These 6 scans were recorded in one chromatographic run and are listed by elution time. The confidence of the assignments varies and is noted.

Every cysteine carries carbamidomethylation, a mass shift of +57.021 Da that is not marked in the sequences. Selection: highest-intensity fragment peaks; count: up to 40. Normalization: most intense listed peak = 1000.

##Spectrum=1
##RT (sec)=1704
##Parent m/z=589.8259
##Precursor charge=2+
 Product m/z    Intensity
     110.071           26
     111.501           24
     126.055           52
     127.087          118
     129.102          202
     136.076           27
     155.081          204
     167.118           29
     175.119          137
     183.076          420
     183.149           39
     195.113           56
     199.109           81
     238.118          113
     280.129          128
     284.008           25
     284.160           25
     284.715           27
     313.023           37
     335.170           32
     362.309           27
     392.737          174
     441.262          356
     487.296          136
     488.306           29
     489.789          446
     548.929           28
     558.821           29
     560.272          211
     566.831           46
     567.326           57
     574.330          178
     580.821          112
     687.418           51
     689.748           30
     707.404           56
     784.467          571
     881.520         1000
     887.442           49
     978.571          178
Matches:
- (+42.01)-TGPPPISPSKR	probable
Precursor error: -7.0 ppm
Cleavages seen: 7 of 10
Interpreted peaks: 127.087 (GP-CO internal); 155.081 (GP internal); 167.118 (PP-CO internal); 175.119 (y1); 183.076 (b2-H2O); 195.113 (PP internal); 280.129 (b3-H2O); 392.737 (y7²⁺); 441.262 (y8²⁺); 487.296 (y4); 489.789 (y9²⁺); 574.330 (y5); 580.821 (precursor-H2O²⁺); 687.418 (y6); 784.467 (y7); 881.520 (y8); 978.571 (y9)

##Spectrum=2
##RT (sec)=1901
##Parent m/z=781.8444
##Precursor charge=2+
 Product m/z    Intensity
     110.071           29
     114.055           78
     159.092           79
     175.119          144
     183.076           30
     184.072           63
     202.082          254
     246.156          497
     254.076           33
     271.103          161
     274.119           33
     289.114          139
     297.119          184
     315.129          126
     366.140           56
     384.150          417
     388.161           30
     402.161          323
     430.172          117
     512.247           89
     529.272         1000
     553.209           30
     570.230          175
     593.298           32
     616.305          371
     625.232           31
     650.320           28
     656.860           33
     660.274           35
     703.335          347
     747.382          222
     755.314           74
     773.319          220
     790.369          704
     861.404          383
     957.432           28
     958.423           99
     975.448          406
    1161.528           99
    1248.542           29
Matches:
- (+42.01)-ASNSWNASSSPGEAR	confident
Precursor error: -0.9 ppm
Cleavages seen: 11 of 14
Interpreted peaks: 114.055 (b1); 159.092 (imm(W)); 175.119 (y1); 183.076 (b2-H2O); 184.072 (SN-H2O internal); 202.082 (SN internal); 246.156 (y2); 271.103 (SNS-H2O internal); 274.119 (SW internal); 289.114 (SNS internal); 297.119 (b3-H2O); 315.129 (b3); 384.150 (b4-H2O); 388.161 (NSW internal); 402.161 (b4); 512.247 (y5-NH3); 529.272 (y5); 570.230 (b5-H2O); 616.305 (y6); 703.335 (y7); 755.314 (b7-H2O); 773.319 (b7); 790.369 (y8); 861.404 (y9); 957.432 (y10-H2O); 958.423 (y10-NH3); 975.448 (y10); 1161.528 (y11)

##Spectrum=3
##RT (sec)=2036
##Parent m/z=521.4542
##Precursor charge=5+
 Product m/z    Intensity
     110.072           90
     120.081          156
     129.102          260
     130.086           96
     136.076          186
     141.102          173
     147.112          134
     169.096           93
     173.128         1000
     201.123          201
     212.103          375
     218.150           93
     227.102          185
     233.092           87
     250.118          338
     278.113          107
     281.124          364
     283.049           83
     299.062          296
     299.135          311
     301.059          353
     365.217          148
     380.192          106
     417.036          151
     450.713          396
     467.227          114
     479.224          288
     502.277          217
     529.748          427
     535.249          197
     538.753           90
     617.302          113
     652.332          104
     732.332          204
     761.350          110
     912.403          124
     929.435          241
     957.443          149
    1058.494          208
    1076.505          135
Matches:
- NYKEPEPAPNSVSITGSVDDHFAK picked at isotope +1	probable
Cleavages seen: 11 of 23
Interpreted peaks: 110.072 (imm(H)); 120.081 (imm(F)); 129.102 (y1-H2O); 130.086 (y1-NH3); 136.076 (imm(Y)); 141.102 (PA-CO internal); 147.112 (y1); 169.096 (PA internal); 201.123 (y2-NH3); 212.103 (PN internal); 218.150 (y2); 227.102 (EP internal); 250.118 (a2); 278.113 (b2); 281.124 (PNS-H2O internal); 299.135 (PNS internal); 365.217 (y3); 380.192 (PAPN internal); 450.713 (y8-H2O²⁺); 467.227 (PAPNS internal); 479.224 (y9-H2O²⁺); 502.277 (y4); 529.748 (y10-H2O²⁺); 535.249 (b4); 538.753 (y10²⁺); 617.302 (y5); 732.332 (y6); 761.350 (b6); 912.403 (b8-NH3); 929.435 (b8); 957.443 (y9-H2O); 1058.494 (y10-H2O); 1076.505 (y10)

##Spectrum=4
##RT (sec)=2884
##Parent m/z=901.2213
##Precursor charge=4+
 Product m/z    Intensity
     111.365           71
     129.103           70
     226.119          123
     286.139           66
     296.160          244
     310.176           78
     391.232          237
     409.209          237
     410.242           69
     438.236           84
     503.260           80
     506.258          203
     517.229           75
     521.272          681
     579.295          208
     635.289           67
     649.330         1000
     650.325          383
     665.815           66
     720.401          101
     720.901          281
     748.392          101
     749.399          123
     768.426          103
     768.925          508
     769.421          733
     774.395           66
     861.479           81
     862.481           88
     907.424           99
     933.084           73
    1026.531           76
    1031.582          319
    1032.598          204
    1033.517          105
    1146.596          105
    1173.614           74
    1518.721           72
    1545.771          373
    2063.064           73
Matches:
- LGSDFGSSRPAASLAQPPTPQPPPVN(+0.98)GILVPNGFSK	probable
Precursor error: -0.4 ppm
Cleavages seen: 10 of 35
Interpreted peaks: 129.103 (y1-H2O); 286.139 (N(+0.98)GI internal); 296.160 (PPT internal); 391.232 (PPPV internal); 409.209 (PPVN(+0.98) internal); 410.242 (LAQP internal); 438.236 (y4); 506.258 (PPPVN(+0.98) internal); 521.272 (PPTPQ internal); 649.330 (y6); 720.401 (y14²⁺); 748.392 (y7); 768.925 (y15²⁺); 769.421 (y15²⁺+i); 861.479 (y8); 862.481 (y8+i); 907.424 (b9); 1031.582 (y10); 1033.517 (b21²⁺); 1146.596 (y11); 1545.771 (b16)

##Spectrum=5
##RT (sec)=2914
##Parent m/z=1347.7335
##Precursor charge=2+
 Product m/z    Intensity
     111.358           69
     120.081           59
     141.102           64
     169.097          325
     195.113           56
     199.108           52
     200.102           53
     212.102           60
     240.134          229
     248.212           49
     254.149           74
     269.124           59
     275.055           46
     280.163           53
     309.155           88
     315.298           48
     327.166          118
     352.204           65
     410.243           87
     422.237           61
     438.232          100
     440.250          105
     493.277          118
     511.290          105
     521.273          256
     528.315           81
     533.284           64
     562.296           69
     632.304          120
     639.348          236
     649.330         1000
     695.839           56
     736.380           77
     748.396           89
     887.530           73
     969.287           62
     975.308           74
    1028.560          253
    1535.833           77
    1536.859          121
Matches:
- PAASLAQPPTPQPPPVNGILVPNGFSK	probable
Precursor error: -0.6 ppm
Cleavages seen: 10 of 26
Interpreted peaks: 120.081 (imm(F)); 141.102 (a2); 169.097 (b2); 195.113 (PP internal); 199.108 (PT internal); 200.102 (AQ internal); 212.102 (PN internal); 240.134 (b3); 269.124 (PNG internal); 309.155 (b4-H2O); 327.166 (b4); 422.237 (b5-H2O); 438.232 (y4); 440.250 (b5); 493.277 (b6-H2O); 511.290 (b6); 521.273 (PPTPQ internal); 562.296 (PPPVNG internal); 632.304 (y6-NH3); 639.348 (b7); 649.330 (y6); 748.396 (y7); 1028.560 (y20²⁺); 1535.833 (y15)

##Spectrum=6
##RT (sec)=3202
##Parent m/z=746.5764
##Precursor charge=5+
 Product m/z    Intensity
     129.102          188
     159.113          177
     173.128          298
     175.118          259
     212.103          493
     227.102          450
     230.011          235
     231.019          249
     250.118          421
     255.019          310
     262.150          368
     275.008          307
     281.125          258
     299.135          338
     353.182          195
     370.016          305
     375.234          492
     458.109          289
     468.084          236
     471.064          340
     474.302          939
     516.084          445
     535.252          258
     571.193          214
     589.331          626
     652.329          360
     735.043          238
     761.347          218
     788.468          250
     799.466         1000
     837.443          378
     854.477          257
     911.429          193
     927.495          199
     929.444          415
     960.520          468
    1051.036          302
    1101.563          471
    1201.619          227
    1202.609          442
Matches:
- NYKEPEPAPNSVSITGSVDDHFAKALGDTWLQIK picked at isotope +1	possible
Interpreted peaks: 129.102 (y1-H2O); 250.118 (a2); 281.125 (PNS-H2O internal); 299.135 (PNS internal); 535.252 (b4); 761.347 (b6); 788.468 (y6); 911.429 (b8-H2O); 929.444 (b8); 960.520 (y8); 1051.036 (y19²⁺); 1101.563 (y20²⁺); 1201.619 (y22²⁺)

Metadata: Biological source: Homo sapiens. The protease here was trypsin. Fragmentation | HCD.